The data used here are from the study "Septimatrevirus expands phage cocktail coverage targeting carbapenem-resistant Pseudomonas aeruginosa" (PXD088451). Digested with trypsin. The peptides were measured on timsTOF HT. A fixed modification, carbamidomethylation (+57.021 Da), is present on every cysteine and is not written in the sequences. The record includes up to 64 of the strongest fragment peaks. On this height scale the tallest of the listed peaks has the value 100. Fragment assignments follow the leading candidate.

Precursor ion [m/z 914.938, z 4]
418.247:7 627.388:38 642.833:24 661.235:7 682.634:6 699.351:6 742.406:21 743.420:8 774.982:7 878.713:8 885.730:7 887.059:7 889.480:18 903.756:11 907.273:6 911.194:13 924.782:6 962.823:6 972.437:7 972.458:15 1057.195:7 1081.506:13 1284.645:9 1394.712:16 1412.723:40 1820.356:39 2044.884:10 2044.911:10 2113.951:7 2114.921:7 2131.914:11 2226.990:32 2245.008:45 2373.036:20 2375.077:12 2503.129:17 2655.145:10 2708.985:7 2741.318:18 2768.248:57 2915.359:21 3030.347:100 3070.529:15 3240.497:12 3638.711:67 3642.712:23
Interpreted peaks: 627.388: y5; 742.406: y6 +D; 889.480: y7 +F; 1284.645: y10 +EH[Oxidation]I; 642.833: y10++; 1412.723: y11 +Q; 2044.884: b18; 2131.914: b19 +S; 2245.008: b20 +I; 2373.036: b21 +Q; 2655.145: b23 +EH[Oxidation]; 885.730: b23+++; 2768.248: b24 +I; 2915.359: b25 +F; 972.437: b25+++; 3030.347: b26 +D; 3240.497: b28 +PL; 1394.712: y11-H2O; 2113.951: b19-H2O; 2114.921: b19-NH3; 2226.990: b20-H2O
Match: GFNATGEHETISYHEELESIQEH[Oxidation]IFDPLLER (40%)
Observed mass: 3655.723 Da